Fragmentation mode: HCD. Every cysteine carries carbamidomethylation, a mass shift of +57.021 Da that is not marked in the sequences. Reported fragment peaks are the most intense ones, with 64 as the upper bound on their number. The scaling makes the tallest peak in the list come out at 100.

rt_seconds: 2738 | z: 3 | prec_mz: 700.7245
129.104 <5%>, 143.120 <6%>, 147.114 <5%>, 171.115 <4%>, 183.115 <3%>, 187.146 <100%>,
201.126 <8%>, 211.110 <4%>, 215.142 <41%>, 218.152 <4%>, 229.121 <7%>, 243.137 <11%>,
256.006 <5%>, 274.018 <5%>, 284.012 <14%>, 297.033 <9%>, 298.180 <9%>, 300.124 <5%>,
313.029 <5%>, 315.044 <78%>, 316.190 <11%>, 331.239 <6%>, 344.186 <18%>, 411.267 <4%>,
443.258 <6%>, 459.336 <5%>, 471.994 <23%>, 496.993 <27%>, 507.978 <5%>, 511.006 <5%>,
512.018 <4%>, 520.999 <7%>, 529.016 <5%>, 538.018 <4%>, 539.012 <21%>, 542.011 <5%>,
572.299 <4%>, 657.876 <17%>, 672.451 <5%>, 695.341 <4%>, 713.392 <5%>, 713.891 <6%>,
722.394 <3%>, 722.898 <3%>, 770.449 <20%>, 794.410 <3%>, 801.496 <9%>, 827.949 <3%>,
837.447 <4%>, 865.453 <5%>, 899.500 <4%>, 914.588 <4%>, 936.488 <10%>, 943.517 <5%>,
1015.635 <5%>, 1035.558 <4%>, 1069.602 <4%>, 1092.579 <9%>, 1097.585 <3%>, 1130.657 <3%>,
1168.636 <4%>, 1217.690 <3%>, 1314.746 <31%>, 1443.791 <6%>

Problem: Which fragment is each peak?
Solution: 331.239: y(3) | 459.336: y(4) | 672.451: y(6) | 801.496: y(7) | 914.588: y(8) | 1015.635: y(9) | 1130.657: y(10) | 1217.690: y(11) | 1314.746: y(12) | 657.876: y(12)++ | 1443.791: y(13) | 722.394: y(13)++ | 943.517: y(17)++ | 215.142: b(2) | 316.190: b(3) | 713.392: y(13)-H2O++ | 713.891: y(13)-NH3++ | 827.949: y(15)-NH3++ | 298.180: b(3)-H2O | 411.267: b(4)-H2O | 187.146: a(2) | 201.126: int(EV-CO) | 211.110: int(EV-H2O) | 229.121: int(EV) | 243.137: int(LE) | 300.124: int(PSD) | 344.186: int(TLE) | 443.258: int(TLEV) | 722.898: y(13)++ 13C

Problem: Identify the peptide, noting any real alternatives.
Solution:
  TITLEVEPSDTIENVKAKI	0.99

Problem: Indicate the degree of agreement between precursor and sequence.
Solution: Since the calculated m/z is 700.7193, the error works out to +7.4 ppm.